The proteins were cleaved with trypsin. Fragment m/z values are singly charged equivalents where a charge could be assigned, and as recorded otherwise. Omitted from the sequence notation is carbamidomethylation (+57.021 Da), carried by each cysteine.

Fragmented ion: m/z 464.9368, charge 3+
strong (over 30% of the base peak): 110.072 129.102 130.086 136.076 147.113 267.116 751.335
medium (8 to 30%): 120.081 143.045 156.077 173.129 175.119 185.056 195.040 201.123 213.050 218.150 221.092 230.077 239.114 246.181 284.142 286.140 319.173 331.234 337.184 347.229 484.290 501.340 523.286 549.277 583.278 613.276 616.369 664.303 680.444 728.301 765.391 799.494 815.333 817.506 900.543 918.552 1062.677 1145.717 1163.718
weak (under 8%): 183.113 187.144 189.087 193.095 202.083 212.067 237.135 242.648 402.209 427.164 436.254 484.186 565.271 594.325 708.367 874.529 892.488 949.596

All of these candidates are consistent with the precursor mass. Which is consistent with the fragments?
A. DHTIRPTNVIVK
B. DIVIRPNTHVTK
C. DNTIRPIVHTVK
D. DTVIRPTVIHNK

Option C, DNTIRPIVHTVK. Per candidate, the matched b and y ions number 2 for A, 4 for B, 9 for C and 1 for D.

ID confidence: 99%
Fragment assignments: 110.072 [imm H] | 129.102 [y1-H2O] | 130.086 [y1-NH3] | 147.113 [y1] | 202.083 [a2] | 212.067 [b2-H2O] | 213.050 [b2-NH3] | 230.077 [b2] | 242.648 [y4^2] | 246.181 [y2] | 347.229 [y3] | 484.290 [y4] | 583.278 [b5-NH3] | 892.488 [b8-NH3] | 949.596 [y8] | 1062.677 [y9] | 1145.717 [y10-H2O] | 1163.718 [y10]